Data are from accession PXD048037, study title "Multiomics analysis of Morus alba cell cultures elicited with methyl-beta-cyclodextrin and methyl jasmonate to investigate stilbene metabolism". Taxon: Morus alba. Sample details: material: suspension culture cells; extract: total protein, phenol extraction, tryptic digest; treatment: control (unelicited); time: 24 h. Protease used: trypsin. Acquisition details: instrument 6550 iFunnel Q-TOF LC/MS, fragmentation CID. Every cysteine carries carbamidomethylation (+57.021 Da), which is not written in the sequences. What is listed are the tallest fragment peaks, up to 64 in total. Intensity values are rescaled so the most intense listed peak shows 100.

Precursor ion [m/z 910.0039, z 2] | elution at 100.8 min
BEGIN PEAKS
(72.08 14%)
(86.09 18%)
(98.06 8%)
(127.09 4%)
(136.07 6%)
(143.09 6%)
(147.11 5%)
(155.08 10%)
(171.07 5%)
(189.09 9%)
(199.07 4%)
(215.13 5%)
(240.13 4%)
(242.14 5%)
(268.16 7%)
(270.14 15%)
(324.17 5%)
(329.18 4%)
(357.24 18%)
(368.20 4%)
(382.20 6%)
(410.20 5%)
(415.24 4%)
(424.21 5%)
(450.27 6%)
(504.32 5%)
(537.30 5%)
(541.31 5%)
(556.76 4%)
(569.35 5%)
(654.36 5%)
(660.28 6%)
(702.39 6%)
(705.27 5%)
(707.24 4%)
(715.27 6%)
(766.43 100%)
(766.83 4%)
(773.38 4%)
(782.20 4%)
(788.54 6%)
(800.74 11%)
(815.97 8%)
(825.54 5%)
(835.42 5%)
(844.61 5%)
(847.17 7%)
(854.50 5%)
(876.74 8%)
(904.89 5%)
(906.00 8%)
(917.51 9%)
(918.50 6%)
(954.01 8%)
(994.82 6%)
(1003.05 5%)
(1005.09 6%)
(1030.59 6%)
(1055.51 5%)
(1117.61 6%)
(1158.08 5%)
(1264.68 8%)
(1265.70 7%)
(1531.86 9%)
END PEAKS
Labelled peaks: 72.08: imm. V; 86.09: imm. L/I; 147.11: y1; 189.09: b2; 270.14: b3-H2O; 504.32: y4; 537.30: b6-H2O; 702.39: b7; 766.43: y15²⁺; 815.97: y16²⁺; 917.51: y9; 1030.59: y10; 1117.61: y11; 1264.68: y12; 1531.86: y15
Match: TSVPGIFSIGDVAAFPLK
Estimated confidence: strong
Monoisotopic mass: 1817.9927 Da
Explained intensity: 44%
Bonds covered: 8 of 17
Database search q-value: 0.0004
Observed mass: 1817.993 Da